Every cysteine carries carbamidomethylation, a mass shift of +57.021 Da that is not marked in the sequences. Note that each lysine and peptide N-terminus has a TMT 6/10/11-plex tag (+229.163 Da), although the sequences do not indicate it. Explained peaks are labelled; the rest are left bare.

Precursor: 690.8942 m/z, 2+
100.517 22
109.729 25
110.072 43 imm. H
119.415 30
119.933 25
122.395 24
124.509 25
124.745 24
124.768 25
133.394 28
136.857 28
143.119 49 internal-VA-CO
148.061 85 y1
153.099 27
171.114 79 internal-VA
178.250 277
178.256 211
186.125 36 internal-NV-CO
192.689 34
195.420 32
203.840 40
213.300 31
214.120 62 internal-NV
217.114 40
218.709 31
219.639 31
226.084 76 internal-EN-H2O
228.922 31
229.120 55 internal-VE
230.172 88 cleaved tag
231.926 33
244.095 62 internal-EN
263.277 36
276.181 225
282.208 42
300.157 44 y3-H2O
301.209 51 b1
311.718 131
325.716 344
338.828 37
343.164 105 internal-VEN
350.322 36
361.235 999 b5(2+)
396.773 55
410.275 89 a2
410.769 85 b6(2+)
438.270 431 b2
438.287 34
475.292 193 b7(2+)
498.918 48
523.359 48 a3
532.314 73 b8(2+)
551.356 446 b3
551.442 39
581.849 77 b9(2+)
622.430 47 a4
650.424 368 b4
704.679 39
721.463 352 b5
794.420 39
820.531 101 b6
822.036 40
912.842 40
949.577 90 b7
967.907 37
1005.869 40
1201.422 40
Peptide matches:
1. AHLVAVENVAE (confidence 99%)
Theoretical neutral mass: 1379.7612 Da
Precursor mass error: +9.2 ppm
Bond coverage: 10 of 10
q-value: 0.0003
Source protein: Large ribosomal subunit protein uL30 (rpmD, B8G1Y4)
Measured neutral mass: 1379.774 Da
Termini: one end was not made by the enzyme

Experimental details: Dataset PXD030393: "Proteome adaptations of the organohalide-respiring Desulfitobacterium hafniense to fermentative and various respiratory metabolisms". The sample material stems from Desulfitobacterium hafniense DCB-2. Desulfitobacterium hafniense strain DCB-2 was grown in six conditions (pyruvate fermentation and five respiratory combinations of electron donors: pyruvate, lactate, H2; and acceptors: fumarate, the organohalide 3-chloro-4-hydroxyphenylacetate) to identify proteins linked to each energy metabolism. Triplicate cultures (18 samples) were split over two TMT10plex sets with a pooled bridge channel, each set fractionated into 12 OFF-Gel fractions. Sample details: strain: DCB-2; material: cells; extract: OFF-Gel peptide fraction; fraction: 03. The proteins underwent trypsin digestion. Fragmentation was carried out by HCD, with Orbitrap Fusion Lumos as the instrument.